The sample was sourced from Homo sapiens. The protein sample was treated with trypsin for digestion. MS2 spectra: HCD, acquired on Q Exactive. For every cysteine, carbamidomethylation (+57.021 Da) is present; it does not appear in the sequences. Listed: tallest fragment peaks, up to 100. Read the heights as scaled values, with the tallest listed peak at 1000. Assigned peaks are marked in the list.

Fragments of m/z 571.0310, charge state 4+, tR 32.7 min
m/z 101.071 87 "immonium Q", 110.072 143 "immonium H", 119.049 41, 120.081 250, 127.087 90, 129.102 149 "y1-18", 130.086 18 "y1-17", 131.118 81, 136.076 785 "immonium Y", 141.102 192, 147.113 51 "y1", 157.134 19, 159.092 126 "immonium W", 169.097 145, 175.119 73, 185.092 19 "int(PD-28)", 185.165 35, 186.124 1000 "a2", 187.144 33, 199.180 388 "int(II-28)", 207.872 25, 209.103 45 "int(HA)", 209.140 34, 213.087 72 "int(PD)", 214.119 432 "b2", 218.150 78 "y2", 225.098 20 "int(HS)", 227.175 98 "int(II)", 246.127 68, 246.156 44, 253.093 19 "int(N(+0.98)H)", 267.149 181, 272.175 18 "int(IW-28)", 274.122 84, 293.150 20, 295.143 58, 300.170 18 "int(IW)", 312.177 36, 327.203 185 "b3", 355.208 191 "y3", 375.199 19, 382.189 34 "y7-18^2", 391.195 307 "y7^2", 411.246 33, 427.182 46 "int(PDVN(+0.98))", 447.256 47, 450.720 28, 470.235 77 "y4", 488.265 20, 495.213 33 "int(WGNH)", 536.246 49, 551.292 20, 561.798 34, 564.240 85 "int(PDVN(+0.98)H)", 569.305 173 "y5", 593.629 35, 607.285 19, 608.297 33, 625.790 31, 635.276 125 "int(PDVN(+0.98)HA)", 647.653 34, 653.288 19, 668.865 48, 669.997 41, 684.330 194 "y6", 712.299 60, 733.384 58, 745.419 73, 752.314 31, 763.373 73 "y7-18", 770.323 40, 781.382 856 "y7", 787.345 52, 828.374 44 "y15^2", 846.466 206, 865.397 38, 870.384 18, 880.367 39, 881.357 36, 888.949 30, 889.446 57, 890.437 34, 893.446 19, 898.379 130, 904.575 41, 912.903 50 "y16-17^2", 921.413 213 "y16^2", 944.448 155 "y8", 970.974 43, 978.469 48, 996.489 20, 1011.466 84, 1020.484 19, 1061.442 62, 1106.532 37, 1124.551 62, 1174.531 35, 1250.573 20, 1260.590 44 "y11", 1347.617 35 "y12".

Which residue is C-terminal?
Residue: lysine (K).

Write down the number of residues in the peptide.
Length: 20 residues.

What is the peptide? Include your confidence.
- NVIIWGNHSSTQYPDVN(+0.98)HAK (prob. 99%)